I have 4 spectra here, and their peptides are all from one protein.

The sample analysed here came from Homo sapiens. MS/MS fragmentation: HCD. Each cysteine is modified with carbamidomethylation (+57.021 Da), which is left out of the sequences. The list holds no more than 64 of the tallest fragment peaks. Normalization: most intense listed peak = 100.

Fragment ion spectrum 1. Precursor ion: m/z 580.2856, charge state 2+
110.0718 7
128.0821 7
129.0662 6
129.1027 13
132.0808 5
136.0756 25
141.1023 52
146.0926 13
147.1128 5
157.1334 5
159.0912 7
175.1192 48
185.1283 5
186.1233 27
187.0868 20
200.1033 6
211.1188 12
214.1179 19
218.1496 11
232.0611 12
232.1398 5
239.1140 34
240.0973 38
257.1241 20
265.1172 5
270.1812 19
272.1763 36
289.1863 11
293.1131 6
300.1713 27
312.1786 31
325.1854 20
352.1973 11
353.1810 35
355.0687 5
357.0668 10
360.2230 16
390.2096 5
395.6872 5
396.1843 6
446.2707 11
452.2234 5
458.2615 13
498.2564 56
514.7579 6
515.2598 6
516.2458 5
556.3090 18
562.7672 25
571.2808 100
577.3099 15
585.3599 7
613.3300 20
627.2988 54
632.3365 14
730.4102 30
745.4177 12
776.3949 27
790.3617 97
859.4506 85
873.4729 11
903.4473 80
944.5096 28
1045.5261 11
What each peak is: y1+ at 175.12, y2+ at 312.18, y3+ at 498.26, y4+ at 627.30, y5+ at 790.36, y5++ at 395.69, y6+ at 903.45, y6++ at 452.22, b2+ at 257.12, b2-H2O+ at 239.11, b2-NH3+ at 240.10, b3-H2O+ at 352.20, b3-NH3+ at 353.18, b4-H2O+ at 515.26, b4-NH3+ at 516.25, precursor-H2O++ at 571.28, internal YE-CO at 265.12, internal YE at 293.11, Imm-H at 110.07, Imm-Y at 136.08, Imm-W at 159.09
Shortlist:
#1 QQIYEWHR, very strong, 99%

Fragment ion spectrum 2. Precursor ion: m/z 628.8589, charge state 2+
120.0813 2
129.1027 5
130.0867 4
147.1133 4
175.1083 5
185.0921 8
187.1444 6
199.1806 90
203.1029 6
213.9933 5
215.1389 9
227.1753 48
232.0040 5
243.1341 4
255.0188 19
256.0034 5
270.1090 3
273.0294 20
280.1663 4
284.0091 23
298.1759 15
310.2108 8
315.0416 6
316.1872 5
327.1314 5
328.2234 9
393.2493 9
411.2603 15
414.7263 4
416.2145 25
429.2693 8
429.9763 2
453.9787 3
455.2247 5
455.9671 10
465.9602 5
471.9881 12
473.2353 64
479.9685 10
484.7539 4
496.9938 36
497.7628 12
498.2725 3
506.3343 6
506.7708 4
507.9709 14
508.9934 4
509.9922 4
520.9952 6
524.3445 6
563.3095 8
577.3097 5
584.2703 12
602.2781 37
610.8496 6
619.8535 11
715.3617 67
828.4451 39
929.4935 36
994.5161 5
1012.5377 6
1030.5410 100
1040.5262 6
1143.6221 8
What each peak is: y1+ at 147.11, y4+ at 416.21, y5+ at 473.24, y6+ at 602.28, y7+ at 715.36, y8+ at 828.45, y8++ at 414.73, y9+ at 929.49, y10+ at 1030.54, y11+ at 1143.62, b2+ at 227.18, b3+ at 328.22, b4+ at 429.27, y1-H2O+ at 129.10, y1-NH3+ at 130.09, y5-H2O+ at 455.22, y6-H2O+ at 584.27, y10-H2O+ at 1012.54, y10-H2O++ at 506.77, y11-H2O++ at 563.31, b3-H2O+ at 310.21, b4-H2O+ at 411.26, b5-H2O+ at 524.34, a2+ at 199.18, precursor-H2O++ at 619.85, internal TT-CO at 175.11, internal TT-H2O at 185.09, internal LT-CO at 187.14, internal TT at 203.10, internal LT at 215.14, internal LE at 243.13, internal PGD at 270.11, internal LTT-H2O at 298.18, internal LTT at 316.19, internal GPGD at 327.13
Shortlist:
#1 LLTTLLEGPGDK, very strong, 99%

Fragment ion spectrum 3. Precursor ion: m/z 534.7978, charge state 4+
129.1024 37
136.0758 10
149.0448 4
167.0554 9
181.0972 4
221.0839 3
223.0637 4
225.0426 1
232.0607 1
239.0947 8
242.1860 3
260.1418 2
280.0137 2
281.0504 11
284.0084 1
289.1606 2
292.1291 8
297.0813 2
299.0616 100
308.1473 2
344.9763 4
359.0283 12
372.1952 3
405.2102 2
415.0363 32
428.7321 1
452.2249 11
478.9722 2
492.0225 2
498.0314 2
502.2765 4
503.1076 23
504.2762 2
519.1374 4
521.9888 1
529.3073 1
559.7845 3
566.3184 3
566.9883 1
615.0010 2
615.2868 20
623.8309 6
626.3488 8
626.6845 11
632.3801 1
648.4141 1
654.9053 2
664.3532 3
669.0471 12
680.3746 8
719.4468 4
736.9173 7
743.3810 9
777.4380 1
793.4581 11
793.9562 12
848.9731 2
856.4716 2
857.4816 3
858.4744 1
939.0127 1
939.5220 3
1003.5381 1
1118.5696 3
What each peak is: y2+ at 289.16, y3+ at 452.22, y4+ at 615.29, y4++ at 308.15, y5+ at 743.38, y5++ at 372.20, y6+ at 856.47, y6++ at 428.73, y7+ at 1003.54, y7++ at 502.28, y8+ at 1118.57, y8++ at 559.78, y9++ at 623.83, y10++ at 680.37, y11++ at 736.92, y12++ at 793.46, y12+++ at 529.31, y13++ at 857.48, y14++ at 939.01, y14+++ at 626.35, y15+++ at 669.05, b2+ at 260.14, b5+ at 664.35, b6+ at 777.44, y13-NH3++ at 848.97, internal YQL at 405.21, Imm-Y at 136.08, y14+++ isotope at 626.68, y12++ isotope at 793.96, y14++ isotope at 939.52
Shortlist:
#1 MKYQLLLKDFLKYYNR, very strong, 99%

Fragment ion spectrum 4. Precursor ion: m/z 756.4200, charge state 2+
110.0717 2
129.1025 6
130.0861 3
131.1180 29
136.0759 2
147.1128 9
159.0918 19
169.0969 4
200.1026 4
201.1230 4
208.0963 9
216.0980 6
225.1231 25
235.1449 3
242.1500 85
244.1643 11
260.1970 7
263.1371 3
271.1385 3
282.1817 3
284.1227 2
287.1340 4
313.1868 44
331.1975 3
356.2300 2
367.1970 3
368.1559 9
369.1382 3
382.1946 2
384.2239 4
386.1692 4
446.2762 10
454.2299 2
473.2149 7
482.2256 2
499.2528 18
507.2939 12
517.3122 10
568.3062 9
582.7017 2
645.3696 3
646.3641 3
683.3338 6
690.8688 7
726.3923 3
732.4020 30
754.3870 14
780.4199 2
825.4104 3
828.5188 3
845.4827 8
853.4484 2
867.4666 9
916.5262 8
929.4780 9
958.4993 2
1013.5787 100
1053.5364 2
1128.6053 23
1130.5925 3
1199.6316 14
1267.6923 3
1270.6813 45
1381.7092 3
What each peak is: y1+ at 147.11, y2+ at 260.20, y3+ at 446.28, y4+ at 517.31, y5+ at 645.37, y6+ at 732.40, y7+ at 845.48, y8+ at 916.53, y9+ at 1013.58, y9++ at 507.29, y10+ at 1128.61, y11+ at 1199.63, y12+ at 1270.68, b2+ at 242.15, b3+ at 313.19, b4+ at 384.22, b5+ at 499.25, b8+ at 780.42, b9+ at 867.47, y1-H2O+ at 129.10, y1-NH3+ at 130.09, y13-NH3+ at 1381.71, y13-H2O++ at 690.87, b2-NH3+ at 225.12, b4-NH3+ at 367.20, b5-NH3+ at 482.23, a4+ at 356.23, internal PA at 169.10, internal QA at 200.10, internal IS at 201.12, internal SQ at 216.10, internal QAA at 271.14, internal PAI at 282.18, internal ADP at 284.12, internal SQA at 287.13, internal QAAD at 386.17, internal SQAW at 473.21, internal PAISQA at 568.31, Imm-W at 159.09
Shortlist:
#1 LQAADPAISQAWIK, strong, 90%

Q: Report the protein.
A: Rho guanine nucleotide exchange factor 25 (ARHGEF25, Q86VW2).

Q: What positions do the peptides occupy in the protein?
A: LLTTLLEGPGDK (123-134), QQIYEWHR (211-218), MKYQLLLKDFLKYYNR (296-311), LQAADPAISQAWIK (446-459).

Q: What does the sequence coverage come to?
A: 50 of its 580 residues (9%).